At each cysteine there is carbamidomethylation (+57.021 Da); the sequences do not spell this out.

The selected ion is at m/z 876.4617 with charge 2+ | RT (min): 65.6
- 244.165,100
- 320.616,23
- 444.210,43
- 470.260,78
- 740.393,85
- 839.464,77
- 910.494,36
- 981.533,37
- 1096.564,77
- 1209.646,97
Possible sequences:
#1 AGSDLVLDAAVGGK[Formyl]PEPK (strong)
Modified residues: formylation on K14 | Chemical formula: C76H126N20O27 | Theoretical neutral mass: 1750.9101 Da | Mass error: -0.7 ppm | Share of listed intensity explained: 96% | Cleavages seen: 9 of 17 | From protein: Titin (Ttn, A2ASS6)
Annotation: y2 = 244.165, y4 = 470.260, y7 = 740.393, y8 = 839.464, y9 = 910.494, y10 = 981.533, y11 = 1096.564, y12 = 1209.646, b5 = 444.210

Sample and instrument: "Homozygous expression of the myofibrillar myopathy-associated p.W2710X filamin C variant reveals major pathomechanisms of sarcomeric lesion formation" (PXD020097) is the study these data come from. Sample organism: Mus musculus. Sample conditions: material: soleus muscle fiber sarcoplasm, laser-microdissected; extract: tryptic digest. Peptides were generated by digestion with trypsin. The data come from Q Exactive.